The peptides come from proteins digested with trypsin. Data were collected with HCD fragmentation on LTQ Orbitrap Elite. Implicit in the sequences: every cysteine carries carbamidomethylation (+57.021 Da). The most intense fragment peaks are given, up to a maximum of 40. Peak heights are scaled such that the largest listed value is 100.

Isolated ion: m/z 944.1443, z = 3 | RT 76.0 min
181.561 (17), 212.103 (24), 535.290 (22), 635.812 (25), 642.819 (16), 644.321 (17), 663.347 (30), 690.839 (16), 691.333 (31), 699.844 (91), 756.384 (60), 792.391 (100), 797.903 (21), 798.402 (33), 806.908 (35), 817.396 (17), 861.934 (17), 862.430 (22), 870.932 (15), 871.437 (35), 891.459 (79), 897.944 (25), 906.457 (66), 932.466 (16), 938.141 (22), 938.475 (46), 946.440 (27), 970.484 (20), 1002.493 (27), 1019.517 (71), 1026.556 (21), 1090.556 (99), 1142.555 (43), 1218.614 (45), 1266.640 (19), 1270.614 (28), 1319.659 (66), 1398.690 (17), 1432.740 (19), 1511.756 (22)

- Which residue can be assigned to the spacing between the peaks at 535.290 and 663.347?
  The spacing comes out at 128.057. That corresponds to glutamine (Q), residue mass 128.059.

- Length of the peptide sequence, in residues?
  A total of 24 residues.

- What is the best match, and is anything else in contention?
  * NPSTNFREPVQQLTQAQVEQM[+15.9949]QLK (confidence 99%)

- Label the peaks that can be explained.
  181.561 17 n/a
212.103 24 b2
535.290 22 y4
635.812 25 b11^2
642.819 16 n/a
644.321 17 n/a
663.347 30 y5
690.839 16 b12-H2O^2
691.333 31 b12-NH3^2
699.844 91 b12^2
756.384 60 b13^2
792.391 100 y6
797.903 21 b14-H2O^2
798.402 33 b14-NH3^2
806.908 35 b14^2
817.396 17 b7
861.934 17 b15-H2O^2
862.430 22 b15-NH3^2
870.932 15 b15^2
871.437 35 n/a
891.459 79 y7
897.944 25 b16-NH3^2
906.457 66 b16^2
932.466 16 n/a
938.141 22 parent-H2O^3
938.475 46 parent-NH3^3
946.440 27 b8
970.484 20 b17^2
1002.493 27 y8-NH3
1019.517 71 y8
1026.556 21 y9-CH4SO
1090.556 99 y9
1142.555 43 b10
1218.614 45 y10
1266.640 19 y21^2
1270.614 28 b11
1319.659 66 y11
1398.690 17 b12
1432.740 19 y12
1511.756 22 b13

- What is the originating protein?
  Spermidine synthase (Srm, Q64674), residues 254 to 277.

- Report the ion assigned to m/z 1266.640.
  Peak at m/z 1266.640, assigned y21^2: the last 21 residues (TNFREPVQQLTQAQVEQMQLK), charge 2+.